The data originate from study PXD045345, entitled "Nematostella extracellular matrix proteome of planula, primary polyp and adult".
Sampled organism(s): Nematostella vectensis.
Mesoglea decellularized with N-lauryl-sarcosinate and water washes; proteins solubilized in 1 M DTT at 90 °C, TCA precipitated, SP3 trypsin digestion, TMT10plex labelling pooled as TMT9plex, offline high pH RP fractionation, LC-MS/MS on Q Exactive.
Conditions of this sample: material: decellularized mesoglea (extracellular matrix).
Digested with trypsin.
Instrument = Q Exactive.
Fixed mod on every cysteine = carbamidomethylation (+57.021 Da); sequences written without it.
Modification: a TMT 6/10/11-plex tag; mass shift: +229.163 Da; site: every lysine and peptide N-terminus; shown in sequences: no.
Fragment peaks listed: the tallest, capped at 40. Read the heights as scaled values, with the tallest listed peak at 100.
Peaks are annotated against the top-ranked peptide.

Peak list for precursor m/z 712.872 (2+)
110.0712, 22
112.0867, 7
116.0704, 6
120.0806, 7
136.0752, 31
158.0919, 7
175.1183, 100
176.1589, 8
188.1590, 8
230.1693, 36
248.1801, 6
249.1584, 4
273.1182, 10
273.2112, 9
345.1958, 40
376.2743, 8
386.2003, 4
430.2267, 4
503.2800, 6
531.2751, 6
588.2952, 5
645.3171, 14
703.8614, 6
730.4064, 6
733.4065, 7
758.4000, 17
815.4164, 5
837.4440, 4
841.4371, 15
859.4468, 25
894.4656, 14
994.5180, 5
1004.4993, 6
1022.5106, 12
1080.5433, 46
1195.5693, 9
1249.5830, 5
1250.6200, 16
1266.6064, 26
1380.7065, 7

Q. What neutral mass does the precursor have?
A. 1423.729 Da, which is the difference m/z − 1.00728 multiplied by 2.

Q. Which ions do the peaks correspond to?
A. y1 (175.1183), y9 (1080.5433), b1 (345.1958), intact tag (230.1693), Imm-Y (136.0752), b6 (859.4468), b5 (758.4000), b9 (1250.6200), b6-H2O (841.4371), b4 (645.3171), y8 (894.4656), b7 (1022.5106), y2-NH3 (273.1182), y1-NH3 (158.0919), Imm-R-NH3 (112.0867), prec-H2O²⁺ (703.8614), a2 (503.2800), a5 (730.4064), b7-H2O (1004.4993), b2 (531.2751), b3 (588.2952), a7 (994.5180), y3-NH3 (386.2003), y7 (837.4440)

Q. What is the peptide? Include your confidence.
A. DWGGLTYIDR, probability 0.99

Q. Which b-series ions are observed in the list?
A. b1, b2, b3, b4, b5, b6, b7 and b9.

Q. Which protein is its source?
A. VWFA domain-containing protein (NEMVEDRAFT_v1g197242, A7RHL3), residues 108 to 117.

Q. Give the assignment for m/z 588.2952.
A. The peak at m/z 588.2952 is assigned to b3, which represents the first 3 residues (DWG), charge 1+.

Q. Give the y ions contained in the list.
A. y1, y7, y8 and y9.